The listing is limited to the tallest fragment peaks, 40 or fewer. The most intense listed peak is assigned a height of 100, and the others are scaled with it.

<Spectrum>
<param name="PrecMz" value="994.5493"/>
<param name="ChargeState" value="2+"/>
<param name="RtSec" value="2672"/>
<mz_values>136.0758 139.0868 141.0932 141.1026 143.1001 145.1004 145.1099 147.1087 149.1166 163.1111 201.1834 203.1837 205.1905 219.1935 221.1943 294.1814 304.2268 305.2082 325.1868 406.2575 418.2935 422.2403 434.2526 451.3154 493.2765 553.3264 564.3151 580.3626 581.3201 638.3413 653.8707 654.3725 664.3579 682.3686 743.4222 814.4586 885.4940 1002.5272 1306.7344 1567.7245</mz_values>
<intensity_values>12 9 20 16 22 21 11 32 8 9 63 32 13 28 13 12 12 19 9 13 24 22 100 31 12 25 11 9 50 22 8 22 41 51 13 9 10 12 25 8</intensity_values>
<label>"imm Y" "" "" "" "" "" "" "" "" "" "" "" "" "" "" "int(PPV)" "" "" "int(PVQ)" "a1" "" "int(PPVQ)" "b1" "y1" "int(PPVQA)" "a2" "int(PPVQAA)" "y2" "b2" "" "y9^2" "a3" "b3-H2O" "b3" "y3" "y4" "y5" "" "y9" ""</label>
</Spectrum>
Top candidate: (itraq8)-EFTPPVQAAYQ(deam)K(itraq8)
Estimated probability: 0.99
PTMs: an iTRAQ 8-plex tag on the N-terminus, deamidation on Q11 and an iTRAQ 8-plex tag on K12 | Formula: C78[13C]14H142N20[15N]2O26 | Theoretical neutral mass: 1987.0876 Da | Precursor error: -1.8 ppm | Protein match: Hemoglobin subunit beta (HBB, P68871) | Organism: Homo sapiens | Precursor neutral mass: 1987.084 Da

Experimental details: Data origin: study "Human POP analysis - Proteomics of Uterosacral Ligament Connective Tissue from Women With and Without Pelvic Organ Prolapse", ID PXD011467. The specimen is from Homo sapiens. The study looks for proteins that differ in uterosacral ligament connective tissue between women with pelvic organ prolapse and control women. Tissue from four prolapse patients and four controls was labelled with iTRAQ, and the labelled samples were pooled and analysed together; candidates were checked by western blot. Sample conditions: material: uterosacral ligament connective tissue. Proteins were subjected to digestion with trypsin. The mass spectrometer used for acquisition was Q Exactive.